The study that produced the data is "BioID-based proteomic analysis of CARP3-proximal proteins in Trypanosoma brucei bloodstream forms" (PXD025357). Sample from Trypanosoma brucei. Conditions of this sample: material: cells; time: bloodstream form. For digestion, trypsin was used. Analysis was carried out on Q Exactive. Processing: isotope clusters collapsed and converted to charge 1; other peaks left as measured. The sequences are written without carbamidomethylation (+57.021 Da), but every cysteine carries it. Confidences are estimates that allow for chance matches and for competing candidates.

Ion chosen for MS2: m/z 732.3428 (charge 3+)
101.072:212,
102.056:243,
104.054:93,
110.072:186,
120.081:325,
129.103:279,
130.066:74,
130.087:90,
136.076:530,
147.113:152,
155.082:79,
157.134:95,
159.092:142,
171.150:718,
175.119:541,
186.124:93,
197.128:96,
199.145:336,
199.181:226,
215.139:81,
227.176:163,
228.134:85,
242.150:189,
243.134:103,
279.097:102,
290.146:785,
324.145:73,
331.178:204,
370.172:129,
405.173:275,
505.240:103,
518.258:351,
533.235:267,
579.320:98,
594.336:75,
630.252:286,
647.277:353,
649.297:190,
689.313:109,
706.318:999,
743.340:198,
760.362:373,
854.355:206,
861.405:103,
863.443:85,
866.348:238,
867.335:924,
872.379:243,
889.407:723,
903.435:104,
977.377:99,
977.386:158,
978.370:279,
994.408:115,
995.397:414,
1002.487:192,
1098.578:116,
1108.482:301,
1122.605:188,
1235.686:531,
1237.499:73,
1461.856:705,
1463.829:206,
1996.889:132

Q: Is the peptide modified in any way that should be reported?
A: Yes, it carries deamidation on Q12.

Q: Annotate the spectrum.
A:
175.119,y1 +R
290.146,y2 +D
405.173,y3 +D
518.258,y4 +I
649.297,y5 +M
706.318,y6 +G
866.348,y7 +C
995.397,y8 +Q(+0.98)
1108.482,y9 +I
1996.889,y17
199.145,b2 +VV
977.386,y8-H2O
978.370,y8-NH3
171.150,a2
370.172,int PGTN
505.240,int NYNL
533.235,int PGTNY
647.277,int PGTNYN
102.056,immonium E
104.054,immonium M
136.076,immonium Y

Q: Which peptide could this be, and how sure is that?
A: VVPGTNYNLEIQ(+0.98)CGMIDDR, 98%

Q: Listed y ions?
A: y1, y2, y3, y4, y5, y6, y7, y8, y9 and y17.

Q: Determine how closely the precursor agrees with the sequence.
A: The calculated m/z is 732.3418, so the error is +1.4 ppm.

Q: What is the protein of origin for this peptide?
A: Sodium stibogluconate resistance protein (Tb07.27E10.660, Q57ZF5), residues 374 to 392.